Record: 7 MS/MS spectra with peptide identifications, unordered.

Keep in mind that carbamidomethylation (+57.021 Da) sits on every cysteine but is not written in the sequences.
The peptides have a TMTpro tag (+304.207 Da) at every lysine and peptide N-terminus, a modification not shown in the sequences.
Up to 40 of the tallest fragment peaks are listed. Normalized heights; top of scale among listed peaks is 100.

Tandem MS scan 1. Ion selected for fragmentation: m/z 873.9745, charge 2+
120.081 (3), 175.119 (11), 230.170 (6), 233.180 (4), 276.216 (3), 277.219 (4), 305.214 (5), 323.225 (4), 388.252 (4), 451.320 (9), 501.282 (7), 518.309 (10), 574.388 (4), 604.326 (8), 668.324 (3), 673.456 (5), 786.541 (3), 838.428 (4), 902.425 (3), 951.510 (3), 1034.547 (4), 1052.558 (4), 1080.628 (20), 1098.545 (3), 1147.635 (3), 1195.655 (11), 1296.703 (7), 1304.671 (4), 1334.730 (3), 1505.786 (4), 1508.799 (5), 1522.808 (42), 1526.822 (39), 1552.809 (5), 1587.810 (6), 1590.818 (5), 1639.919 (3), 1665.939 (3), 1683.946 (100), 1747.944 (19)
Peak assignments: 175.119 = y1 +R | 518.309 = y4 +PFV | 668.324 = b3 +M(+15.99)TD | 902.425 = b5 +YA | 501.282 = y4-NH3 | 604.326 = b3-CH4SO | 838.428 = b5-CH4SO | 951.510 = b6-CH4SO | 1052.558 = b7-CH4SO | 1098.545 = b7-H2O | 120.081 = F immonium | 305.214 = cleaved tag
Potential peptides:
1) M(+15.99)TDYALTIPFVR - 90%
Modified residues: oxidation on M1
Explained intensity: 16%
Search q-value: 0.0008
From protein: Trifunctional enzyme subunit alpha, mitochondrial (HADHA, A0A9F2NGY9)

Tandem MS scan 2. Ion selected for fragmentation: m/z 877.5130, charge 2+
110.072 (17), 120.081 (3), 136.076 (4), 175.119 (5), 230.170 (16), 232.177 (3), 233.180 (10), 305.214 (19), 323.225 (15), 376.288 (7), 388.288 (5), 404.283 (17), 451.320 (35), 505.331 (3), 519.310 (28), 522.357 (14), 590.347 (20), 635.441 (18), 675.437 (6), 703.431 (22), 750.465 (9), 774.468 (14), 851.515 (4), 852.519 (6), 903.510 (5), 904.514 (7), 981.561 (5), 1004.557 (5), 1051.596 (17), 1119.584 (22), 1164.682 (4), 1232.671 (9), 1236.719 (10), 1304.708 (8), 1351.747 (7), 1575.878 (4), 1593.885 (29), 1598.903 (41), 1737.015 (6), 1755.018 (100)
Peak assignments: 451.320 = y1 +K | 522.357 = y2 +A | 635.441 = y3 +L | 750.465 = y4 +D | 851.515 = y5 +T | 1051.596 = y7 +AE | 1164.682 = y8 +I | 404.283 = b1 +V | 519.310 = b2 +D | 590.347 = b3 +A | 703.431 = b4 +I | 774.468 = b5 +A | 903.510 = b6 +E | 1004.557 = b7 +T | 1119.584 = b8 +D | 1232.671 = b9 +L | 505.331 = y2-NH3 | 376.288 = a1 | 675.437 = a4 | 305.214 = cleaved tag
Potential peptides:
1) VDAIAETDLAK - 99%
Modified residues: only the fixed ones
Explained intensity: 48%
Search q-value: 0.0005
From protein: Protein disulfide-isomerase A4 (PDIA4, A0A9F2PNC5)

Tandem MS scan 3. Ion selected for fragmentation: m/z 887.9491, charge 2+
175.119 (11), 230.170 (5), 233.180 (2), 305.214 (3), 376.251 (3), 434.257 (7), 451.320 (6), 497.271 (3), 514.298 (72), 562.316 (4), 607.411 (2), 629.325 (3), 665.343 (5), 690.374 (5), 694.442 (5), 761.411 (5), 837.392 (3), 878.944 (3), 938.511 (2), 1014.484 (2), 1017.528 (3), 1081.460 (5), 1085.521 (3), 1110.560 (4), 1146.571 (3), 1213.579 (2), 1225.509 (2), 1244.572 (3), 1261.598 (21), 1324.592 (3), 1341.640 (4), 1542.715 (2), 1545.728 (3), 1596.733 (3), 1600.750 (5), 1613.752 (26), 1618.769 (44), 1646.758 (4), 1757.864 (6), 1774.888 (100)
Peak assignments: 175.119 = y1 +R | 514.298 = y4 +PIE | 629.325 = y5 +D | 1014.484 = y8 +QQE | 1085.521 = y9 +A | 1213.579 = y10 +Q | 1341.640 = y11 +Q | 434.257 = b1 +E | 562.316 = b2 +Q | 690.374 = b3 +Q | 761.411 = b4 +A | 1017.528 = b6 +QQ | 1146.571 = b7 +E | 1261.598 = b8 +D | 497.271 = y4-NH3 | 1244.572 = b8-NH3 | 878.944 = prec-H2O^2 | 1774.888 = prec | 305.214 = cleaved tag
Potential peptides:
1) EQQAQQEDPIER - 99%
Modified residues: only the fixed ones
Explained intensity: 65%
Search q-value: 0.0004
From protein: Rab GTPase-activating protein 1 (RABGAP1, A0A9F2NPU9)

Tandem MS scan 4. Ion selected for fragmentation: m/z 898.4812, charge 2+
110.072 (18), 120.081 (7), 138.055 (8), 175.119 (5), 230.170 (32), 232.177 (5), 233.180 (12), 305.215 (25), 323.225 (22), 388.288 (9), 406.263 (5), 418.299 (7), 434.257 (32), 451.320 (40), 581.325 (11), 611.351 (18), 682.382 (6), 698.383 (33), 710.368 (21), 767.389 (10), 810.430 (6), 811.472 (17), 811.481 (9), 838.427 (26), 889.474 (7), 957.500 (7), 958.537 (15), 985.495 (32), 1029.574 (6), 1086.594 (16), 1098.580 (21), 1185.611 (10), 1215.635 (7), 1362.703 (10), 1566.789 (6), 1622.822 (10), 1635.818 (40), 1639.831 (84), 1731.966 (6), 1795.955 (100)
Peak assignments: 451.320 = y1 +K | 611.351 = y2 +C | 698.383 = y3 +S | 811.472 = y4 +L | 958.537 = y5 +F | 1029.574 = y6 +A | 1086.594 = y7 +G | 1215.635 = y8 +E | 1362.703 = y9 +F | 434.257 = b1 +E | 581.325 = b2 +F | 710.368 = b3 +E | 767.389 = b4 +G | 838.427 = b5 +A | 985.495 = b6 +F | 1098.580 = b7 +L | 1185.611 = b8 +S | 406.263 = a1 | 810.430 = a5 | 957.500 = a6 | 889.474 = prec-H2O^2 | 1795.955 = prec | 120.081 = F immonium | 305.215 = cleaved tag
Potential peptides:
1) EFEGAFLSCK - 99%
Modified residues: only the fixed ones
Explained intensity: 63%
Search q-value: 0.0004
From protein: Junctional adhesion molecule B isoform X1 (JAM2, A0A9F2QYE3)

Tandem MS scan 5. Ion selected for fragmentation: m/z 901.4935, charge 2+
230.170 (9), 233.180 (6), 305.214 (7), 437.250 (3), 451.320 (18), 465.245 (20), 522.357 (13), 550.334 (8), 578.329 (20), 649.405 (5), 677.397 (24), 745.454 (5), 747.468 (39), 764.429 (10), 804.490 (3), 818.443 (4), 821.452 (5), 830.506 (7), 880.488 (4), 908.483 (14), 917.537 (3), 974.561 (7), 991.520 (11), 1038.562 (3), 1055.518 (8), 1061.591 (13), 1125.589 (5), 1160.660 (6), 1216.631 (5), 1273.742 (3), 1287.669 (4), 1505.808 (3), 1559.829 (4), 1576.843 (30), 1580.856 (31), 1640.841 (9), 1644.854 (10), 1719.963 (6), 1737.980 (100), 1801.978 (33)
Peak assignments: 451.320 = y1 +K | 522.357 = y2 +A | 747.468 = y4 +PQ | 1038.562 = y7 +GSM(+15.99) | 1125.589 = y8 +S | 465.245 = b1 +C | 578.329 = b2 +I | 677.397 = b3 +V | 764.429 = b4 +S | 821.452 = b5 +G | 908.483 = b6 +S | 1055.518 = b7 +M(+15.99) | 830.506 = y5-CH4SO | 917.537 = y6-CH4SO | 974.561 = y7-CH4SO | 1061.591 = y8-CH4SO | 1160.660 = y9-CH4SO | 1273.742 = y10-CH4SO | 991.520 = b7-CH4SO | 1216.631 = b9-CH4SO | 1287.669 = b10-CH4SO | 437.250 = a1 | 550.334 = a2 | 649.405 = a3 | 880.488 = a6 | 1801.978 = prec | 305.214 = cleaved tag
Potential peptides:
1) CIVSGSM(+15.99)PQAK - 99%
Modified residues: oxidation on M7
Explained intensity: 58%
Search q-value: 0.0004
From protein: Basement membrane-specific heparan sulfate proteoglycan core protein (HSPG2, A0A9F5JAX4)

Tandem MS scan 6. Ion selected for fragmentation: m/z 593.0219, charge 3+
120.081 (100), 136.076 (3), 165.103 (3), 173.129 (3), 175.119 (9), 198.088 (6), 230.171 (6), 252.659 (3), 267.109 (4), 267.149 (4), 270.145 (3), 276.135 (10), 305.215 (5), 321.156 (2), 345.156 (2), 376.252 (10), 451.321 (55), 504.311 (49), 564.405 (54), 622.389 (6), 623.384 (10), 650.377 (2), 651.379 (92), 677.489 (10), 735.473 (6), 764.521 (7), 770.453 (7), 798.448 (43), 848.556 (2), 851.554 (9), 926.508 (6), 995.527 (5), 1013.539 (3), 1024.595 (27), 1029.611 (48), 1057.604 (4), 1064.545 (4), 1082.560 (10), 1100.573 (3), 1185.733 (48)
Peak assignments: 451.321 = y1 +K | 564.405 = y2 +I | 677.489 = y3 +L | 764.521 = y4 +S | 851.554 = y5 +S | 376.252 = b1 +A | 504.311 = b2 +Q | 651.379 = b3 +F | 798.448 = b4 +F | 926.508 = b5 +Q | 1013.539 = b6 +S | 1100.573 = b7 +S | 995.527 = b6-H2O | 1082.560 = b7-H2O | 623.384 = a3 | 770.453 = a4 | 276.135 = int(QF) | 120.081 = F immonium | 305.215 = cleaved tag
Potential peptides:
1) AQFFQSSLIK - 99%
Modified residues: only the fixed ones
Explained intensity: 71%
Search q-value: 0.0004
From protein: Band 4.1-like protein 3 isoform X1 (EPB41L3, A0A9F5MRV5)

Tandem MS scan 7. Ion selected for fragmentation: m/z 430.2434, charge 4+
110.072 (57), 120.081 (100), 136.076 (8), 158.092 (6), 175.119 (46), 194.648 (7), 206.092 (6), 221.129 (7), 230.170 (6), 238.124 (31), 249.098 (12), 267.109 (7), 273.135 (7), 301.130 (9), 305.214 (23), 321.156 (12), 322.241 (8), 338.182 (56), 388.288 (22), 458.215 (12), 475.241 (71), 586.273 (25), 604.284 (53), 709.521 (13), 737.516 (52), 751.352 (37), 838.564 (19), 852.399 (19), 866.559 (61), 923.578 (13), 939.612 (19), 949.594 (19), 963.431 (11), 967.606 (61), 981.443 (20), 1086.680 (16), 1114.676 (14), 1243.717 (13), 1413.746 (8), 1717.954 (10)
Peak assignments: 175.119 = y1 +R | 338.182 = y2 +Y | 475.241 = y3 +H | 238.124 = y3^2 | 604.284 = y4 +E | 751.352 = y5 +F | 852.399 = y6 +T | 981.443 = y7 +E | 737.516 = b1 +K | 866.559 = b2 +E | 967.606 = b3 +T | 1114.676 = b4 +F | 1243.717 = b5 +E | 158.092 = y1-NH3 | 321.156 = y2-NH3 | 458.215 = y3-NH3 | 586.273 = y4-H2O | 963.431 = y7-H2O | 949.594 = b3-H2O | 709.521 = a1 | 838.564 = a2 | 939.612 = a3 | 1086.680 = a4 | 1717.954 = prec | 249.098 = int(EH-H2O) | 267.109 = int(EH) | 273.135 = int(HY-CO) | 301.130 = int(HY) | 110.072 = H immonium | 120.081 = F immonium | 136.076 = Y immonium | 305.214 = cleaved tag
Potential peptides:
1) KETFEHYR - 99%
Modified residues: only the fixed ones
Explained intensity: 92%
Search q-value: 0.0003
From protein: Laminin subunit beta-1 (LOC103062972, A0A9F2WH13)

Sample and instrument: The sample was sourced from Python bivittatus. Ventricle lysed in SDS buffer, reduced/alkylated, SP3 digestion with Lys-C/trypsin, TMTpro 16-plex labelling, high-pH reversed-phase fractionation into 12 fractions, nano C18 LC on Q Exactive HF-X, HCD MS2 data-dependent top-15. The sample was digested using trypsin. Which instrument? Q Exactive HF-X. The software merged each recognised isotope cluster into one peak at charge 1.